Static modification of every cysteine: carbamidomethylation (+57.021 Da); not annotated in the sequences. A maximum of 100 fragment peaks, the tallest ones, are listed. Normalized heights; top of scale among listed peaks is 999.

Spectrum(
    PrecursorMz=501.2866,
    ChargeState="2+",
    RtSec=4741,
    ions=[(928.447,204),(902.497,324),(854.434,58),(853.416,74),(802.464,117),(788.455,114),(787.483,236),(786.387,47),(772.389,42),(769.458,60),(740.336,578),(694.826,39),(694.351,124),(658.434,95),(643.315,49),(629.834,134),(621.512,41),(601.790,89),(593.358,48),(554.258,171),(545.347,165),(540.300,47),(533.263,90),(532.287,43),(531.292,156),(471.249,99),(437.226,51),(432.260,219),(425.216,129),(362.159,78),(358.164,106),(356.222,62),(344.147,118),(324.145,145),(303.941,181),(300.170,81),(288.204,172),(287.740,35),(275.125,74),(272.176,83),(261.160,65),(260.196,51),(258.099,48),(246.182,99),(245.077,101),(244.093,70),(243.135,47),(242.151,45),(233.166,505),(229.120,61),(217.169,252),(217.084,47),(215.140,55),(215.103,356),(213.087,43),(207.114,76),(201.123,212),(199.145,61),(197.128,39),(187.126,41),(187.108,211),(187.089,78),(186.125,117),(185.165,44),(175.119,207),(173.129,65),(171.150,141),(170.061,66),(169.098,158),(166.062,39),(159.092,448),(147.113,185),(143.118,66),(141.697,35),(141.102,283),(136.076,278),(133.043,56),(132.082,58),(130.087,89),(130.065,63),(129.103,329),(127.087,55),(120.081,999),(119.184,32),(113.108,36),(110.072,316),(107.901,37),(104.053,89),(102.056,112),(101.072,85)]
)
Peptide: VDEIIWVK, probability 99%
Mods: none
Chemical formula: C48H76N10O13
Calculated mass: 1000.5593 Da
Mass error: -0.7 ppm
Explained intensity: 28%
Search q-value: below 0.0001
Measured neutral mass: 1000.559 Da
Order taken from the database: none
Fragment assignments:
147.113,y1
246.182,y2
432.260,y3
545.347,y4
658.434,y5
787.483,y6
902.497,y7
215.103,b2
344.147,b3
129.103,y1-H2O
130.087,y1-NH3
769.458,y6-H2O
187.108,a2
356.222,int. EII
358.164,int. DEI
471.249,int. DEII
102.056,immonium E
159.092,immonium W

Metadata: Species: Mus musculus. The sample: genotype: wild type; health: healthy. The sample was digested using trypsin. Fragmentation by HCD; spectra measured on Q Exactive HF-X.